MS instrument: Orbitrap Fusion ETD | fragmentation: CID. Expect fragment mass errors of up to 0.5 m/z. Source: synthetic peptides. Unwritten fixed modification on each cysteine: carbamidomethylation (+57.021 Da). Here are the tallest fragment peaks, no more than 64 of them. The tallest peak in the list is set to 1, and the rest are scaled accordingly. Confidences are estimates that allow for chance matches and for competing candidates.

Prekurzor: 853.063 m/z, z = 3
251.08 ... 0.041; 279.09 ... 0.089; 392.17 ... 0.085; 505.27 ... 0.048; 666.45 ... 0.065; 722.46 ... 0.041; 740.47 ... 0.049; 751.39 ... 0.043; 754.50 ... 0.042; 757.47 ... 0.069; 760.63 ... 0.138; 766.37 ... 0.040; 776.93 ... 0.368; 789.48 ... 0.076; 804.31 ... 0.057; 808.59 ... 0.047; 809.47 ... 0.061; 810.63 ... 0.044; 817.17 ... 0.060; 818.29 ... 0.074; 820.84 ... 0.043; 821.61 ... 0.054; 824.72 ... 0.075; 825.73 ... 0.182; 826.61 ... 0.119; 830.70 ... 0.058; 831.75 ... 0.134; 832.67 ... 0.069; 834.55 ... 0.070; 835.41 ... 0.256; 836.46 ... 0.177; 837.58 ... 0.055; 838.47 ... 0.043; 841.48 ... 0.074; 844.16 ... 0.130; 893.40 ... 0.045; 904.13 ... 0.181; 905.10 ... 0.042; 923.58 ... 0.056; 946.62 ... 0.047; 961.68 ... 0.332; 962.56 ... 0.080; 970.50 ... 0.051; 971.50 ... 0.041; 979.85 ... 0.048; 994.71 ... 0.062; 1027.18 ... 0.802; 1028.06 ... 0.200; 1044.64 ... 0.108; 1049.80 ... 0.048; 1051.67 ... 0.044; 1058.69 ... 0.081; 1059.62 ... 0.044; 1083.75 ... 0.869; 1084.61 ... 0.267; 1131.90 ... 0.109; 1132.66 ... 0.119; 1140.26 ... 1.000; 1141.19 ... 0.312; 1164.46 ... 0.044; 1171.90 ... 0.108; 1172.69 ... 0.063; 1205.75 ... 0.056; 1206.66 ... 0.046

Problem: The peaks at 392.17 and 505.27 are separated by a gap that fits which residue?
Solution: The step is 113.10; leucine or isoleucine (L/I) has residue mass 113.08 and matches it.

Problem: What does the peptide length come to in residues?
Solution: 21 residues in total.

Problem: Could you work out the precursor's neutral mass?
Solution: 2556.167 Da; that is (m/z − 1.00728) times 3.

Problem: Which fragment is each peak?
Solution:
757.47 y12²⁺
825.73 y13²⁺ +H
904.13 y15²⁺ +GV
961.68 y16²⁺ +D
1027.18 y17²⁺ +M
1083.75 y18²⁺ +L
1140.26 y19²⁺ +I
760.63 y19³⁺
1205.75 y20²⁺ +M
279.09 b2 +FM
392.17 b3 +I
505.27 b4 +L
751.39 b6 +MD
1044.64 b9 +GVH
251.08 a2

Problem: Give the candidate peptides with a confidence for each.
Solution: FMILMDGVHPEM[Oxidation]DTCIIVEYK
Assignment confidence: 0.90

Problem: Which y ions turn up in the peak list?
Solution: y12, y13, y15, y16, y17, y18, y19 and y20.

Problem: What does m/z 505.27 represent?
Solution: m/z 505.27: b4, the first 4 residues (FMIL), charge 1+.